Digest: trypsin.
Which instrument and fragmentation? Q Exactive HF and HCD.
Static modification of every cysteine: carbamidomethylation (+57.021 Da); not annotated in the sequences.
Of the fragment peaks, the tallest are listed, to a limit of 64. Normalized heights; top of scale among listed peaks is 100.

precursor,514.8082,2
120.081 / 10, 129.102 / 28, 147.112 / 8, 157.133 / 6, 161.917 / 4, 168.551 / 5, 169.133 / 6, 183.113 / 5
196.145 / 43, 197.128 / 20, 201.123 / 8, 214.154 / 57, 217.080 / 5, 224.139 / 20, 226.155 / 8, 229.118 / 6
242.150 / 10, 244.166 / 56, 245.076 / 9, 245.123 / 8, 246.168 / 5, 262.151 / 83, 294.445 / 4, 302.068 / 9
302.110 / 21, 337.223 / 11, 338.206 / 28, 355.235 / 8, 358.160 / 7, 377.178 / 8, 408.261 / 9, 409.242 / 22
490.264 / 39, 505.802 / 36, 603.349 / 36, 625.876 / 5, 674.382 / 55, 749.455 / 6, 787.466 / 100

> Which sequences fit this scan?
QILAILDSR
Est. probability: 0.99

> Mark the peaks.
201.123 [LD-28 internal], 214.154 [a_2], 224.139 [b_2-18], 229.118 [LD internal], 242.150 [b_2], 245.123 [y_2-17], 262.151 [y_2], 337.223 [b_3-18], 338.206 [b_3-17], 355.235 [b_3], 377.178 [y_3], 408.261 [b_4-18], 409.242 [b_4-17], 490.264 [y_4], 505.802 [p-18^2+], 603.349 [y_5], 674.382 [y_6], 749.455 [b_7-18], 787.466 [y_7]

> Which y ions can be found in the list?
y2, y3, y4, y5, y6 and y7.